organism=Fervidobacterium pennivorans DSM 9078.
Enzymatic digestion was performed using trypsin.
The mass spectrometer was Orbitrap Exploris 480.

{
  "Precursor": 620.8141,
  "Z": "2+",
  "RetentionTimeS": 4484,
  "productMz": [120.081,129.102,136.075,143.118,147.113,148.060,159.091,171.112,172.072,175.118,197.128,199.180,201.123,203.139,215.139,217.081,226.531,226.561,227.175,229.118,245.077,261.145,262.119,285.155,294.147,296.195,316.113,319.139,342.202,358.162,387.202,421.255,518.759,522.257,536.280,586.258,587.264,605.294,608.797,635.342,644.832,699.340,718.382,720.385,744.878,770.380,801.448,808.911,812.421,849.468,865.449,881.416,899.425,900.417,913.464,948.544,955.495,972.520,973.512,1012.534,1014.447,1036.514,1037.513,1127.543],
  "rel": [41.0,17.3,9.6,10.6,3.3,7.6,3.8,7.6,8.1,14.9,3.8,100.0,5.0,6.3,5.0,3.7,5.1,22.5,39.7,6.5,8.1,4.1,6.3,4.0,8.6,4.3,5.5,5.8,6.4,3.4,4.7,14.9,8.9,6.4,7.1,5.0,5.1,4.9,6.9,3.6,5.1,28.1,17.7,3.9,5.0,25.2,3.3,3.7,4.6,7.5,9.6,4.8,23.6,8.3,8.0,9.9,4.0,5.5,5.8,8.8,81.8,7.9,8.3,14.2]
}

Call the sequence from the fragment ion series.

For the precursor at m/z 620.8141 in charge state 2+, the neutral mass is 1239.614 Da.

y ions read from the C-terminal end; the starting point is water plus a proton (19.018):
y1 175.118: +156.100 = R
y3 421.255: +246.137 = possibly F + V
y4 536.280: +115.025 = D
y5 699.340: +163.060 = Y
y6 770.380: +71.040 = A
y7 899.425: +129.045 = E
y8 1014.447: +115.022 = D
y9 1127.543: +113.096 = L/I
Difference between MH+ and the last y ion: 113.08 = L/I

b ladder (N-terminus first), start = proton (1.007):
b2 227.175: +226.168 = possibly L/I + L/I
b3 342.202: +115.027 = D

What the steps support is LLDEAYD[246.137]R; they leave the rest open. Mass does not tell L from I, so L stands for either.

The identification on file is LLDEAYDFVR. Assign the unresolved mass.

FV accounts for the 246.137 gap (calc. 246.137).
The whole peptide comes to 1239.614 Da, against 1239.614 measured.

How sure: 99%
Assignments:
ion	m/z
imm F	120.081
imm Y	136.075
y1	175.118
a2	199.180
int. LD-CO	201.123
int. DE-CO	217.081
b2	227.175
int. LD	229.118
int. DE	245.077
int. DEA	316.113
b3	342.202
int. LDE	358.162
y3	421.255
y4	536.280
y5	699.340
y6	770.380
y7-H2O	881.416
y7	899.425
y8	1014.447
y9	1127.543